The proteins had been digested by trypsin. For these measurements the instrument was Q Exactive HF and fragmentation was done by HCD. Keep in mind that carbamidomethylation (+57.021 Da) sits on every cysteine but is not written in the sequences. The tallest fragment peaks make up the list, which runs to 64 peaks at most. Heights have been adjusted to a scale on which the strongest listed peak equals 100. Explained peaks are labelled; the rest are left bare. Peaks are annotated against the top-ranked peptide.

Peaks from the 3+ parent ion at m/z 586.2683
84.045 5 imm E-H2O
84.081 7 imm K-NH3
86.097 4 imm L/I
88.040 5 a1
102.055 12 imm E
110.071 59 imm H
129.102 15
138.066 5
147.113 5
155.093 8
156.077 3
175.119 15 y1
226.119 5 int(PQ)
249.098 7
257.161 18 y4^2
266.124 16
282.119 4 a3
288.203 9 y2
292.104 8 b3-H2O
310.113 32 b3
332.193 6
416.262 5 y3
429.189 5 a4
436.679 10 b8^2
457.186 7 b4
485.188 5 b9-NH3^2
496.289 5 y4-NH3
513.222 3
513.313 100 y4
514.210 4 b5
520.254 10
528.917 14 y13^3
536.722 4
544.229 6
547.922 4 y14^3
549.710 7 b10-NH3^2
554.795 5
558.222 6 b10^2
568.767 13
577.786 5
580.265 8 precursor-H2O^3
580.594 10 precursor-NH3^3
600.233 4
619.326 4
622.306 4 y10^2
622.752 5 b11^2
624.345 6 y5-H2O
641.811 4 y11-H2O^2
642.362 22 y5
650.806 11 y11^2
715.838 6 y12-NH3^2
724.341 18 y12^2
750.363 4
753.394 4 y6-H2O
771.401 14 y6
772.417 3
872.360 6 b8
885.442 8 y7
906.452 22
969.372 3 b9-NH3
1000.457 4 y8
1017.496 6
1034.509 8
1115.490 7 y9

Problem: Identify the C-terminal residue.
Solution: R = arginine.

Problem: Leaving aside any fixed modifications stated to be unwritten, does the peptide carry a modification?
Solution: The answer is no.

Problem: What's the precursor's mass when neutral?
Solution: 1755.783 Da. Working: subtract the proton mass 1.00728 from the m/z, then multiply by 3.

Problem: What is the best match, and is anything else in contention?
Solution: DGHFGKDDNEEPQLR - almost certain